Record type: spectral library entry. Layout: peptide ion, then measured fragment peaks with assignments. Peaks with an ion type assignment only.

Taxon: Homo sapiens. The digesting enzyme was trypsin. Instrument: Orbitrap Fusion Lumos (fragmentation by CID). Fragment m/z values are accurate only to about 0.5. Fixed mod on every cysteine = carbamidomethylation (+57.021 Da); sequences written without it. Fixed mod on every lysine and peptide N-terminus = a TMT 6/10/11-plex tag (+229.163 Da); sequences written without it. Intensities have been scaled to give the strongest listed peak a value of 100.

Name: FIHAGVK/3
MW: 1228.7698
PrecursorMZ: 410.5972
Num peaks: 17
302.33 4 y4++
314.16 100 b3++
349.80 41 b4++
370.83 4 y5++
376.27 40 y1
378.27 46 b5++
427.75 8 b6++ or y6++
475.26 15 y2
476.27 2 y2 13C
490.29 41 b2
491.13 6 b2 13C
532.34 54 y3
533.36 6 y3 13C
603.34 37 y4
604.36 5 y4 13C
627.30 16 b3
628.44 3 b3 13C
Chance of being right: 0.99

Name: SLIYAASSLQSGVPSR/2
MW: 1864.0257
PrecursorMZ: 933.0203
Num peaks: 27
317.25 24 b1
359.16 8 y3
402.29 9 a2
430.20 30 b2
515.22 9 y5
543.33 62 b3
544.36 7 b3 13C
678.38 9 a4
706.37 37 b4
730.39 15 y7
777.34 29 b5
848.44 42 b6
924.14 27 precursor-H2O++
1004.51 14 b8-H2O
1017.63 35 y10
1022.64 7 b8
1088.56 38 y11
1089.59 7 y11 13C
1159.55 59 y12
1160.64 8 y12 13C
1263.69 12 b10
1322.59 100 y13
1323.41 28 y13 13C
1407.70 7 b12
1435.69 24 y14
1506.81 21 b13
1548.76 19 y15
Chance of being right: 0.99

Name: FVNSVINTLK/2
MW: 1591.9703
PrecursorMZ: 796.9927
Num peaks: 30
349.31 9 a1
376.34 34 y1
377.23 34 b1
378.12 2 b1 13C
448.32 7 a2
476.36 23 b2
489.36 16 y2
562.28 3 a3
590.36 39 b3 or y3
649.43 4 a4
677.37 26 b4
678.30 4 b4 13C
687.42 6 y4-NH3
704.46 43 y4
705.47 6 y4 13C
748.54 15 a5
758.47 11 b5-H2O
776.61 53 b5
788.43 100 precursor-H2O++
817.69 48 y5
889.75 34 b6
916.71 17 y6
1003.83 42 y7
1086.84 6 b8-H2O
1100.75 6 y8-NH3
1104.73 14 b8
1105.71 3 b8 13C
1117.98 54 y8
1199.69 10 b9-H2O or y9-NH3
1216.79 28 y9
Chance of being right: 0.99